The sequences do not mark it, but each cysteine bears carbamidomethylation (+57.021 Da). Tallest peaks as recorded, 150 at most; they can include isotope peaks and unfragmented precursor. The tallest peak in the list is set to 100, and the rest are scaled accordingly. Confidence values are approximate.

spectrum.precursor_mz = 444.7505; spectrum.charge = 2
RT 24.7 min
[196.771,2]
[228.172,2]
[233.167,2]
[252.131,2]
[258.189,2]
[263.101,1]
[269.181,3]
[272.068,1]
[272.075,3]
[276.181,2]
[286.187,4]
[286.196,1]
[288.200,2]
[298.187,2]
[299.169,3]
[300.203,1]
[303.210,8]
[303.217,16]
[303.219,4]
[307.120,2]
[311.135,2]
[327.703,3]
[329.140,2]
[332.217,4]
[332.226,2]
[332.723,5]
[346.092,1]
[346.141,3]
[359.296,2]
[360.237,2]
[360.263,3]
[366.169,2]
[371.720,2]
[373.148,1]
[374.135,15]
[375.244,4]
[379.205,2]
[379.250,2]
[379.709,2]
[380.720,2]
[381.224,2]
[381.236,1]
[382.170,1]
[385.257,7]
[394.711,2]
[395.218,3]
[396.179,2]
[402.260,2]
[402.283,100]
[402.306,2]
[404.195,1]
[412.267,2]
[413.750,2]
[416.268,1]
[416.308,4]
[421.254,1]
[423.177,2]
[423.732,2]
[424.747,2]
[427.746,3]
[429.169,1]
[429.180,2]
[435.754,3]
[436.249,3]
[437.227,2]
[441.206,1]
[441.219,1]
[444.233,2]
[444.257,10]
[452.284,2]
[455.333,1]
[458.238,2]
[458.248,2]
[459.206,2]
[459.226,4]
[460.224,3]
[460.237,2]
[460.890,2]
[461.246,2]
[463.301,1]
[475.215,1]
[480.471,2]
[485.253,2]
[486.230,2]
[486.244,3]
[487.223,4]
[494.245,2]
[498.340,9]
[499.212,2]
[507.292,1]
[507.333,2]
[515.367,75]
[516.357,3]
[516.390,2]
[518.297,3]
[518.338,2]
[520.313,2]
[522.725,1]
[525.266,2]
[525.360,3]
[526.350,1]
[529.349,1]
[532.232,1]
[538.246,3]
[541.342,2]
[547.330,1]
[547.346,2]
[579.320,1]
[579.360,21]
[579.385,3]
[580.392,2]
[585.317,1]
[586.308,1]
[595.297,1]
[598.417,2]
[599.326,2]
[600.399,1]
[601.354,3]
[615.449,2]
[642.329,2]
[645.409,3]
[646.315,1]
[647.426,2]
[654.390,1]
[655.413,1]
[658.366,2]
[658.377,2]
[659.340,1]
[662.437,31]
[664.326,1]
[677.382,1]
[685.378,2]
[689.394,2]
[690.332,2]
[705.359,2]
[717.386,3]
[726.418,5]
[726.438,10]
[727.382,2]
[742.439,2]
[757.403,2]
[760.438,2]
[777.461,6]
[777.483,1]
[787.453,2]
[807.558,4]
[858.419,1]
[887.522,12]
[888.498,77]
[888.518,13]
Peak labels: internal-VK = 228.172; y_4++ = 258.189; internal-DF = 263.101; y_2-NH3 = 286.187; y_2 = 303.217; a_3 = 346.141; b_3 = 374.135; y_6-NH3++ = 380.720; y_3-NH3 = 385.257; y_3 = 402.283; parent-H2O++ = 435.754; a_4 = 459.226; b_4 = 487.223; y_4-NH3 = 498.340; y_4 = 515.367; y_5-NH3 = 645.409; y_5 = 662.437; y_6-NH3 = 760.438; y_6 = 777.461; parent = 888.498
Best hit: [Gln->pyro-Glu]-QDFLVKR, probability 0.75; none of these, probability 0.25
Neutral mass: 887.486 Da

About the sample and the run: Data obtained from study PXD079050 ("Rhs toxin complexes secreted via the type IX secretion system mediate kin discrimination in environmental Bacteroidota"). Organism: Chryseobacterium nematophagum. Protease: trypsin. Data acquired on timsTOF HT.